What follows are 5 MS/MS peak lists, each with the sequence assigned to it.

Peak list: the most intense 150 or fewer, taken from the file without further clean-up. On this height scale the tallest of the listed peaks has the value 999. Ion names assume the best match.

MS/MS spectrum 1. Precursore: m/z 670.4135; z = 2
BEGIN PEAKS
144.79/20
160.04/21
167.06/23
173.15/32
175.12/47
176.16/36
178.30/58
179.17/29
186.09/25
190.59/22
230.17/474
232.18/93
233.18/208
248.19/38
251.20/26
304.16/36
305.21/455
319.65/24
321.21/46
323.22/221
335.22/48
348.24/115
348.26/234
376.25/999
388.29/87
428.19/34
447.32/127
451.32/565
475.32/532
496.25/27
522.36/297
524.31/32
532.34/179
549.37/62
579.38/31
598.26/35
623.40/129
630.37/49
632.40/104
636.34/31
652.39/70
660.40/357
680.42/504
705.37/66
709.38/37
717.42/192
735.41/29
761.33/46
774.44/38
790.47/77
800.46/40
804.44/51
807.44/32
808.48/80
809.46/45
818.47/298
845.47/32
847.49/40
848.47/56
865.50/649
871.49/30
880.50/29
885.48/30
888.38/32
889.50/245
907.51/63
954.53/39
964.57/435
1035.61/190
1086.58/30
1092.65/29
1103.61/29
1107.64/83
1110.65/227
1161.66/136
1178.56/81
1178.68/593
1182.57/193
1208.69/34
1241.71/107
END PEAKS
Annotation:
451.32,y1 +K(+304.21)
522.36,y2 +A
623.40,y3 +T
680.42,y4 +G
808.48,y5 +Q
865.50,y6 +G
964.57,y7 +V
376.25,b1 +(+304.21)-A
475.32,b2 +V
532.34,b3 +G
660.40,b4 +Q
717.42,b5 +G
818.47,b6 +T
889.50,b7 +A
790.47,y5-H2O
847.49,y6-H2O
848.47,y6-NH3
800.46,b6-H2O
871.49,b7-H2O
348.26,a1
447.32,a2
632.40,a4
186.09,internal GQ
305.21,intact tag
Leading candidate: (+304.21)-AVGQGTAK(+304.21)
Chance of being right: 99%
Lower-ranked matches: -

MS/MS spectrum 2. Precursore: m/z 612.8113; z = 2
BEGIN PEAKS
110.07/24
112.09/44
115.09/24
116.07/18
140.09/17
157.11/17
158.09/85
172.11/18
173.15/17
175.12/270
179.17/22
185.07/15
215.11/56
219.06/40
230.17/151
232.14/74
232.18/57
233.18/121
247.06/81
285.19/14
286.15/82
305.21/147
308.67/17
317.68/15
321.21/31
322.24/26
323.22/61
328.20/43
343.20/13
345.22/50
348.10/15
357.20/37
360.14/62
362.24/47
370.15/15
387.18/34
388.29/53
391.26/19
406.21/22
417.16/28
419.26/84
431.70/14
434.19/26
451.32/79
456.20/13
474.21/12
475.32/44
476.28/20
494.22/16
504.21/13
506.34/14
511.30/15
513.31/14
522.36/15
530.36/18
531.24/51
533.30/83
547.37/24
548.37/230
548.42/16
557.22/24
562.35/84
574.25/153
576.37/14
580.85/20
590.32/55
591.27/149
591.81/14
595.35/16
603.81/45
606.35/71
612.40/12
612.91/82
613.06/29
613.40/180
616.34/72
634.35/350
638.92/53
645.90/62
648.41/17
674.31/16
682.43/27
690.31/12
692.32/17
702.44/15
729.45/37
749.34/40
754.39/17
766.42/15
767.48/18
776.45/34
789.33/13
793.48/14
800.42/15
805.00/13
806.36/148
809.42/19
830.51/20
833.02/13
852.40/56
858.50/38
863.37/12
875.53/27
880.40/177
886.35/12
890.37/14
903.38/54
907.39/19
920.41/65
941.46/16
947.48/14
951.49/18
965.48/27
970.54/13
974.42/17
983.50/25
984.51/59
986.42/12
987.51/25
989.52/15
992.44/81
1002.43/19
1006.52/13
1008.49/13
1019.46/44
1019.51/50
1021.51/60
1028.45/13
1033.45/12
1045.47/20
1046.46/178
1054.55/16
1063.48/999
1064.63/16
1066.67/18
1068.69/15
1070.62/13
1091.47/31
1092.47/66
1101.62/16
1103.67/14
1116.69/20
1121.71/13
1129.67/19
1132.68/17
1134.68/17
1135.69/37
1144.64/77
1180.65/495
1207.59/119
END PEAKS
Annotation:
175.12,y1 +R
232.14,y2 +G
345.22,y3 +L
494.22,y4 +C[+45.9877]
591.27,y5 +P
692.32,y6 +T
749.34,y7 +G
806.36,y8 +G
419.26,b1 +[+304.2071]-N
476.28,b2 +G
533.30,b3 +G
634.35,b4 +T
880.40,b6 +PC[+45.9877]
157.11,y1-H2O
158.09,y1-NH3
215.11,y2-NH3
328.20,y3-NH3
574.25,y5-NH3
674.31,y6-H2O
789.33,y8-NH3
616.34,b4-H2O
863.37,b6-NH3
391.26,a1
606.35,a4
852.40,a6
603.81,p-H2O(2+)
348.10,internal TPC[+45.9877]
360.14,internal PC[+45.9877]L
417.16,internal PC[+45.9877]LG
112.09,imm. R-NH3
305.21,intact tag
Leading candidate: [+304.2071]-NGGTPC[+45.9877]LGR
Chance of being right: 90%
Lower-ranked matches: -

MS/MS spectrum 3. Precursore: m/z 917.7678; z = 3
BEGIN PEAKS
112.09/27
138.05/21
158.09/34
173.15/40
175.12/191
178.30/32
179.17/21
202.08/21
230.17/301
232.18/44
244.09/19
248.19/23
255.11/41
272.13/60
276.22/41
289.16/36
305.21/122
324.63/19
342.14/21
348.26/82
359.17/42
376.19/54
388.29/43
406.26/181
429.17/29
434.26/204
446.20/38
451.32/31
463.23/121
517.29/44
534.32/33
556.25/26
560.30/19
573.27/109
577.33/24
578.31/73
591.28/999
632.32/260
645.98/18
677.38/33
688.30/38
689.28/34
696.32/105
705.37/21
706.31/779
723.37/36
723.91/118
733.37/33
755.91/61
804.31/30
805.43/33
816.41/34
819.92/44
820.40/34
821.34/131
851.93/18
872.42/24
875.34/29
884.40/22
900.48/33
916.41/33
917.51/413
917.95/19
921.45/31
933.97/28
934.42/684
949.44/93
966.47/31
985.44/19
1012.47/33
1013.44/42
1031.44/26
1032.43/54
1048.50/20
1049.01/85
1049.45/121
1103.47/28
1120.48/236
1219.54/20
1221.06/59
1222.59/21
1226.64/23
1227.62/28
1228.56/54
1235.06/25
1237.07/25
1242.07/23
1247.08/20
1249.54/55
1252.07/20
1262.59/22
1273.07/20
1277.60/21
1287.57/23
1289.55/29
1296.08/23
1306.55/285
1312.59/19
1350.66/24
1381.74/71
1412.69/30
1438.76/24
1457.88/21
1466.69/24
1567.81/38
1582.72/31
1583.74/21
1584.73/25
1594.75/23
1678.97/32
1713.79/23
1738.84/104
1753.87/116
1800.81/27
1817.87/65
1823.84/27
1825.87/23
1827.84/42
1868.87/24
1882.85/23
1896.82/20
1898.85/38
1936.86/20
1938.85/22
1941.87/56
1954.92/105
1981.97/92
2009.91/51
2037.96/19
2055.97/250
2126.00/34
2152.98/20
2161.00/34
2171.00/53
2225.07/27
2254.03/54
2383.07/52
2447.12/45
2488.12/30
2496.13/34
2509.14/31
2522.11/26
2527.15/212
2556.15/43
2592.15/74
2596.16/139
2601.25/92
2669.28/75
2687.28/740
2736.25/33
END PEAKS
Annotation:
175.12,y1 +R
289.16,y2 +N
376.19,y3 +S
463.23,y4 +S
591.28,y5 +Q
706.31,y6 +D
821.34,y7 +D
934.42,y8 +L
1049.45,y9 +D
1120.48,y10 +A
1249.54,y11 +E
1306.55,y12 +G
1738.84,y13 +K(+304.21)
1954.92,y15 +SE
2055.97,y16 +T
2171.00,y17 +D
434.26,b1 +(+304.21)-E
696.32,b3 +M(+15.99)D
884.40,b5 +TS
1013.44,b6 +E
723.37,b7(2+) +K(+304.21)
816.41,b9(2+) +GE
851.93,b10(2+) +A
1817.87,b11 +D
2161.00,b14 +LDD
158.09,y1-NH3
272.13,y2-NH3
359.17,y3-NH3
446.20,y4-NH3
573.27,y5-H2O
688.30,y6-H2O
689.28,y6-NH3
804.31,y7-NH3
1031.44,y9-H2O
1103.47,y10-NH3
2037.96,y16-H2O
2152.98,y17-H2O
2254.03,y18-CH4SO
517.29,b2-CH4SO
632.32,b3-CH4SO
733.37,b4-CH4SO
820.40,b5-CH4SO
949.44,b6-CH4SO
1381.74,b7-CH4SO
1438.76,b8-CH4SO
1567.81,b9-CH4SO
1753.87,b11-CH4SO
1981.97,b13-CH4SO
2225.07,b15-CH4SO
406.26,a1
985.44,a6
202.08,internal SN
244.09,internal DQ
112.09,imm. R-NH3
305.21,intact tag
Leading candidate: (+304.21)-EM(+15.99)DTSEK(+304.21)GEADLDDQSSNR
Chance of being right: 99%
Lower-ranked matches: -

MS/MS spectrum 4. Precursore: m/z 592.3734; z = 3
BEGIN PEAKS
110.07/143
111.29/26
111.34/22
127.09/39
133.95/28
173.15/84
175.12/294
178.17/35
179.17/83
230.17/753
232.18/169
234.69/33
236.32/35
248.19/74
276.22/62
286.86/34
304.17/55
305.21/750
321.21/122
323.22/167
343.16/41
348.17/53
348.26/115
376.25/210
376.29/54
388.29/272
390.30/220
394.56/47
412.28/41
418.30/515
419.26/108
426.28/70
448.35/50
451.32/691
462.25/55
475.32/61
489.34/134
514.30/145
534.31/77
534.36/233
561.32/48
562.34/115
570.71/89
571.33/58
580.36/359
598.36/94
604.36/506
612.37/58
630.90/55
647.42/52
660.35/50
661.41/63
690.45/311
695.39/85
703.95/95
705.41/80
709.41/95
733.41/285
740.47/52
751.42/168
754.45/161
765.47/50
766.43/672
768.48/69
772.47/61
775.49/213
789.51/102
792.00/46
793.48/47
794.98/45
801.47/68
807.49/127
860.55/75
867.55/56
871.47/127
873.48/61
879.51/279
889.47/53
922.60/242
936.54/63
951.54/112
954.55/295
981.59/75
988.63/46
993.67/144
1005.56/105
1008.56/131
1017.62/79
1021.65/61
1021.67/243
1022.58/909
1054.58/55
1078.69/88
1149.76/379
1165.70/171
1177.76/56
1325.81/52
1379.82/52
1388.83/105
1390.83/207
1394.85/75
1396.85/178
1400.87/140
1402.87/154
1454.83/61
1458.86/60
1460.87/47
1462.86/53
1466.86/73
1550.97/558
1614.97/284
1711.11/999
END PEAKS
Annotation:
451.32,y1 +K(+304.21)
598.36,y2 +M(+15.99)
754.45,y4 +GV
419.26,b1 +(+304.21)-N
426.28,b2(2+) +K(+304.21)
922.60,b3 +A
1021.67,b4 +V
1078.69,b5 +G
1177.76,b6 +V
534.36,y2-CH4SO
690.45,y4-CH4SO
789.51,y5-CH4SO
860.55,y6-CH4SO
993.67,a4
1149.76,a6
305.21,intact tag
Leading candidate: (+304.21)-NK(+304.21)AVGVM(+15.99)K(+304.21)
Chance of being right: 90%
Lower-ranked matches: -

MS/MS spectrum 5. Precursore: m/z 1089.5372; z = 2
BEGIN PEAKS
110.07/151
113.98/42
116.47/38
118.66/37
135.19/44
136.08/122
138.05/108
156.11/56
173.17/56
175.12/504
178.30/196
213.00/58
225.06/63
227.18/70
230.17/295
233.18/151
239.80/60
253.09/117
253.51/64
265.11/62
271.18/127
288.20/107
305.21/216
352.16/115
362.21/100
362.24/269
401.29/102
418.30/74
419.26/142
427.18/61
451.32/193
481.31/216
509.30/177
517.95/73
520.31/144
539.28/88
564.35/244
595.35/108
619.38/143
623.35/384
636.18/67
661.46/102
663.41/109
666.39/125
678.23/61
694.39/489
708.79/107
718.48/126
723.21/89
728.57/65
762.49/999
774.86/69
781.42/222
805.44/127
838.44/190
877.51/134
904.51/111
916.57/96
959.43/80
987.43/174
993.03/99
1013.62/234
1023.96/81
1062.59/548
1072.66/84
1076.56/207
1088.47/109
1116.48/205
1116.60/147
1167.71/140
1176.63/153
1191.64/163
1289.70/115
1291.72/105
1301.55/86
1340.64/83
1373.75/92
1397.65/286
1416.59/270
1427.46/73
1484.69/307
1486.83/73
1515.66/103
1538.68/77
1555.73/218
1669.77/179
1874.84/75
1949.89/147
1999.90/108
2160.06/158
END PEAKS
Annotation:
175.12,y1 +R
288.20,y2 +L
401.29,y3 +L
564.35,y4 +Y
663.41,y5 +V
762.49,y6 +V
877.51,y7 +D
1062.59,y9 +GQ
1191.64,y10 +E
1340.64,y11 +C[+45.9877]
1397.65,y12 +G
1484.69,y13 +S
1555.73,y14 +A
1669.77,y15 +N
362.24,b1 +[+304.2071]-G
509.30,b2 +F
623.35,b3 +N
694.39,b4 +A
781.42,b5 +S
838.44,b6 +G
987.43,b7 +C[+45.9877]
1116.48,b8 +E
1301.55,b10 +GQ
1416.59,b11 +D
1515.66,b12 +V
271.18,y2-NH3
1538.68,y14-NH3
481.31,a2
595.35,a3
666.39,a4
959.43,a7
227.18,internal LL
362.21,internal VVY
136.08,imm. Y
305.21,intact tag
Leading candidate: [+304.2071]-GFNASGC[+45.9877]EGQDVVYLLR
Chance of being right: 90%
Lower-ranked matches: -

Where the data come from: Sample organism: Mus musculus. Digestion of the proteins employed trypsin. Spectrometer: Orbitrap Fusion Lumos.